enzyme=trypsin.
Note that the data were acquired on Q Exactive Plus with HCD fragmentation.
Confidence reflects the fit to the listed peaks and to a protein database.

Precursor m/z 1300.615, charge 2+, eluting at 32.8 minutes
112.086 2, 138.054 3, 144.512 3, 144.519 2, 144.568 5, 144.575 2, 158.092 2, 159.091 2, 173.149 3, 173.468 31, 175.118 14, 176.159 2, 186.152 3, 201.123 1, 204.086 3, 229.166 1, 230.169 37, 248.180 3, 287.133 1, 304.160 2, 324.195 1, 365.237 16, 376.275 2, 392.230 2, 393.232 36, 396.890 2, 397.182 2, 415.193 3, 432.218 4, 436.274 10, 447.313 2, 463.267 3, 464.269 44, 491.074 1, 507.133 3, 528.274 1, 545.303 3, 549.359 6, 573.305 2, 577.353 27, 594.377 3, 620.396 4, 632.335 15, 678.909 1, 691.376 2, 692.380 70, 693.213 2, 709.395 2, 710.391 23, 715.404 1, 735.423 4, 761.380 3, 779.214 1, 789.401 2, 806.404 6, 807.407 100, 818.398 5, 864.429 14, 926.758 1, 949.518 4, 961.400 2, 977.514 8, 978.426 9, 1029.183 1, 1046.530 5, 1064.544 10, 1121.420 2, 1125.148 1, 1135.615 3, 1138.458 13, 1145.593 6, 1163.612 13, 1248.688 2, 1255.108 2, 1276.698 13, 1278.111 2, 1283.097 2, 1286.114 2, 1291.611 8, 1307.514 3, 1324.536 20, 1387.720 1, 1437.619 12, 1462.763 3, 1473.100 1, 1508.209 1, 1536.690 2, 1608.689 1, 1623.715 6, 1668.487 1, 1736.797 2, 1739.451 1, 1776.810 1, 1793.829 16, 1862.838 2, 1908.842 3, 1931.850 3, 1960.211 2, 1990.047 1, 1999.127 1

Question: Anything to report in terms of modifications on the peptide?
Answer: Yes. Modification(s): a TMT 6/10/11-plex tag on the N-terminus, deamidation on N5, carbamidomethylation on C12 and carbamidomethylation on C13.

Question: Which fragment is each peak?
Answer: 112.086 = immonium R-NH3, 158.092 = y(1)-NH3, 159.091 = immonium W, 175.118 = y(1), 201.123 = IS internal, 230.169 = cleaved tag, 287.133 = y(2)-NH3, 304.160 = y(2), 365.237 = a(1), 393.232 = b(1), 415.193 = y(3)-NH3, 432.218 = y(3), 436.274 = a(2), 464.269 = b(2), 507.133 = C(+57.02)C(+57.02)GE internal, 528.274 = y(4)-NH3, 545.303 = y(4), 549.359 = a(3), 577.353 = b(3), 632.335 = y(5), 692.380 = b(4), 761.380 = y(6), 789.401 = b(5)-H2O, 807.407 = b(5), 818.398 = y(7), 864.429 = b(6), 949.518 = a(7), 961.400 = y(8)-NH3, 977.514 = b(7), 978.426 = y(8), 1046.530 = b(8)-H2O, 1064.544 = b(8), 1135.615 = a(9), 1138.458 = y(9), 1145.593 = b(9)-H2O, 1163.612 = b(9), 1276.698 = b(10), 1291.611 = precursor-H2O^2+, 1307.514 = y(10)-NH3, 1324.536 = y(10), 1437.619 = y(11), 1462.763 = b(11), 1536.690 = y(12), 1623.715 = y(13), 1736.797 = y(14), 1776.810 = y(15)-NH3, 1793.829 = y(15), 1908.842 = y(16)

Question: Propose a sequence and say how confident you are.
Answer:
1. (+229.16)-YAIDN(+0.98)GISVIWC(+57.02)C(+57.02)GESLQER (prob. 99%)